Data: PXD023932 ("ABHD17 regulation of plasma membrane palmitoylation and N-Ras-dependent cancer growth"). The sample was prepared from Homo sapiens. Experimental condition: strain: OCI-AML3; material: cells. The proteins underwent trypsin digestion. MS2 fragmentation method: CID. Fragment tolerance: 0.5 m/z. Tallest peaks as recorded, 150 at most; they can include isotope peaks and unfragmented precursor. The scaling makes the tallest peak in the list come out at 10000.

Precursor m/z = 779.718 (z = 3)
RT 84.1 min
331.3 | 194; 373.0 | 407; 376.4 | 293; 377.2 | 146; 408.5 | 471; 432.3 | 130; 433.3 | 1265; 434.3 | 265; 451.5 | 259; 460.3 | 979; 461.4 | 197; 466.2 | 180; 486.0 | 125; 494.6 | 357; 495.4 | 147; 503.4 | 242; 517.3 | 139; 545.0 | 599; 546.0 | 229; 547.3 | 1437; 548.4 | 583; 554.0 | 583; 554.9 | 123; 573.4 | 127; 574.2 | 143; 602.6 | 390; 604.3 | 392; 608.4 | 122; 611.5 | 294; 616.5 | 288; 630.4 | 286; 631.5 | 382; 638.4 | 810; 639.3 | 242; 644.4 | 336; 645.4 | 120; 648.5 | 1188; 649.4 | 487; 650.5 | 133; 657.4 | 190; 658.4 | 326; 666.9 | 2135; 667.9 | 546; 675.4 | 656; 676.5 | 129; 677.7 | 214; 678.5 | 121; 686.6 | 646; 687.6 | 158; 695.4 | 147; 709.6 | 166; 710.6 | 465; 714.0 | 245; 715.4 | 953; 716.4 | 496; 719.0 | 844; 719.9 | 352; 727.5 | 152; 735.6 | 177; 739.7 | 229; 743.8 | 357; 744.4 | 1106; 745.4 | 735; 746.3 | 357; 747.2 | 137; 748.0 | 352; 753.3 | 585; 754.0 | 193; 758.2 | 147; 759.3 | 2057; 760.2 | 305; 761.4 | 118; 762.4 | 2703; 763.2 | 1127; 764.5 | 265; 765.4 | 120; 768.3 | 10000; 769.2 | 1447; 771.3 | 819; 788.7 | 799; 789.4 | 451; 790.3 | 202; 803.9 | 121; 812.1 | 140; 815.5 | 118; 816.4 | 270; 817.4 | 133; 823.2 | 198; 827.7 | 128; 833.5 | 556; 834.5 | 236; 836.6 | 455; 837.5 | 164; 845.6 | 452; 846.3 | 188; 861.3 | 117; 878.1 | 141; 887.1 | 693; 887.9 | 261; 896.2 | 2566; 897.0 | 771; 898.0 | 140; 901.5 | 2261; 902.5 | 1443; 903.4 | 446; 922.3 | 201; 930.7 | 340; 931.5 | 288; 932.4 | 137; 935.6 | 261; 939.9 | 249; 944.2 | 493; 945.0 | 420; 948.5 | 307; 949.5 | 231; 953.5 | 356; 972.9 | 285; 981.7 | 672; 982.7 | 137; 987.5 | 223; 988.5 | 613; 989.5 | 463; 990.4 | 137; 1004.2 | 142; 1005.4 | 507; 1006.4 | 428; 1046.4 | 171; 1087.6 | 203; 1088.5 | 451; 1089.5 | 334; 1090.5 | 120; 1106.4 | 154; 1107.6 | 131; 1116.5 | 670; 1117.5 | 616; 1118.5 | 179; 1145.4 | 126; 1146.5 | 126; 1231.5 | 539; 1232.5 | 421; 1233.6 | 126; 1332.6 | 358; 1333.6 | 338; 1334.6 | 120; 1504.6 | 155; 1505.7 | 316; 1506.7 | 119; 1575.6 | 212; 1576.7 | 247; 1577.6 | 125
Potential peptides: {"(+229.16)-TEPSAWSQDTGDANTNGK(+229.16)": 0.99}
Molecular formula: C92[13C]8H155N25[15N]2O37
Protein: Protein LYRIC (MTDH, Q86UE4)
Neutral mass: 2336.132 Da
Assignments: y1 376.4, y2 433.3, y2 iso1 434.3, b2 460.3, b2 iso1 461.4, y3 547.3, y3 iso1 548.4, y9 2+ 554.0, y10 2+ 611.5, y4-H2O 630.4, b4 644.4, b4 iso1 645.4, y4 648.5, y4 iso1 649.4, b10 2+ 666.9, y11 2+ 675.4, b5 715.4, b5 iso1 716.4, y12 2+ 719.0, y5-H2O 744.4, y5 762.4, y5 iso1 763.2, y6 833.5, y6 iso1 834.5, b15 2+ 896.2, b6 901.5, b6 iso1 902.5, y7 948.5, y7 iso1 949.5, y8-H2O 987.5, y8 1005.4, b8 1116.5, b9 1231.5, b9 iso1 1232.5, b10 1332.6, b10 iso1 1333.6